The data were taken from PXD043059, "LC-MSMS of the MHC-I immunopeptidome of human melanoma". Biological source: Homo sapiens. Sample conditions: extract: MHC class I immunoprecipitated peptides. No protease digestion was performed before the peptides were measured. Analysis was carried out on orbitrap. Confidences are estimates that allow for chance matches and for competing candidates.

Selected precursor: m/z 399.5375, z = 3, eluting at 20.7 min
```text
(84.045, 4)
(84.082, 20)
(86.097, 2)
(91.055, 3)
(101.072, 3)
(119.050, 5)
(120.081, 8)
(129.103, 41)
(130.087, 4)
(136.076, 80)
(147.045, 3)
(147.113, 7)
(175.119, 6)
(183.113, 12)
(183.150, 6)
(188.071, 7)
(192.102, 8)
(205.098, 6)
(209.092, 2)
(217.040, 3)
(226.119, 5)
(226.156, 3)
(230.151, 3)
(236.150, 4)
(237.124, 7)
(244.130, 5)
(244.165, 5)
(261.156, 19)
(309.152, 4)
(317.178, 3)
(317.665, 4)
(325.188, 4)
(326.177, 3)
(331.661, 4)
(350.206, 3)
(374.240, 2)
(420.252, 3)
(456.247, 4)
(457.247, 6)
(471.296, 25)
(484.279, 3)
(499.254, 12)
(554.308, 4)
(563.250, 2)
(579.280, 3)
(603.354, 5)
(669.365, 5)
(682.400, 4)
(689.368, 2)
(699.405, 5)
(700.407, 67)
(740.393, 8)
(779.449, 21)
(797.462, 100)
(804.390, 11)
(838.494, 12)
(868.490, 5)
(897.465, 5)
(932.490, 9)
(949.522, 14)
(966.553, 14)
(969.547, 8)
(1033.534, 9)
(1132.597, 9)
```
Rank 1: YTKDAM[Oxidation]PINK (confidence 0.99)
Modified residues: oxidation on M6
Chemical formula: C52H85N13O17S
Mass error: -0.0 ppm
Intensity explained: 39%
Backbone bonds with an ion: 9 of 9
Source protein: ATP-dependent zinc metalloprotease YME1L1 (YME1L1, Q96TA2)
Species: Homo sapiens
Measured neutral mass: 1195.591 Da
Order not shown by the fragments: none
Ions assigned:
m/z 84.082: immonium K-NH3
m/z 86.097: immonium L/I
m/z 129.103: y1-H2O
m/z 130.087: y1-NH3
m/z 136.076: immonium Y
m/z 147.113: y1
m/z 236.150: y4^2
m/z 237.124: a2
m/z 244.130: y2-NH3
m/z 261.156: y2
m/z 325.188: int PIN
m/z 374.240: y3
m/z 471.296: y4
m/z 579.280: b5
m/z 689.368: y6
m/z 740.393: y7-CH4SO
m/z 804.390: y7
m/z 868.490: y8-CH4SO
m/z 932.490: y8
m/z 1033.534: y9